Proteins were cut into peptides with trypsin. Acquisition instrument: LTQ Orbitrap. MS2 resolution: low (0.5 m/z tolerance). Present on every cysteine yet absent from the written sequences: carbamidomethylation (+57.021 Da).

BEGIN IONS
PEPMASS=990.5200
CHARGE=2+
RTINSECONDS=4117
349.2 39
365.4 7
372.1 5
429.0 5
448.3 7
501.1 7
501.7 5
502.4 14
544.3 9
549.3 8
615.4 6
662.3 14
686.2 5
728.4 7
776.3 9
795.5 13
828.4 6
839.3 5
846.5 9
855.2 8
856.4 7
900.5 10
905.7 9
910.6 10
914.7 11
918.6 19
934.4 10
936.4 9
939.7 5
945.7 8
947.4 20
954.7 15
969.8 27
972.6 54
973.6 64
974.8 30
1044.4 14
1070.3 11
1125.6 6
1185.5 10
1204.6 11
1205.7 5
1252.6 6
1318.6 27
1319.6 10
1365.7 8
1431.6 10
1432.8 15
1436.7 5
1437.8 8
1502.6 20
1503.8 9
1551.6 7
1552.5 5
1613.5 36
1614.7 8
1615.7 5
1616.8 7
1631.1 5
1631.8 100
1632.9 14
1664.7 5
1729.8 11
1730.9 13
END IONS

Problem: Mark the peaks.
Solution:
y3	429.0
y4	544.3
b5	549.3
y5	615.4
b6	662.3
y6	728.4
b7	776.3
y7-NH3	839.3
b16(2+)	914.7
b8-H2O	918.6
y16(2+)	934.4
b8	936.4
y9	1044.4
y10	1204.6
y10 13C	1205.7
b11	1252.6
y11	1318.6
y11 13C	1319.6
b12	1365.7
y12	1431.6
b13	1436.7
y13	1502.6
b14	1551.6
b14 13C	1552.5
b15	1664.7
y15	1729.8
y15 13C	1730.9

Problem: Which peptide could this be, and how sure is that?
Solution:
1. IHNLALNCSTQLADLYK(+6), 99%

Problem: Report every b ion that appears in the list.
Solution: b5, b6, b7, b8, b11, b12, b13, b14, b15 and b16.

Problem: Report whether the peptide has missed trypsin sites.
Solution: Count: 0.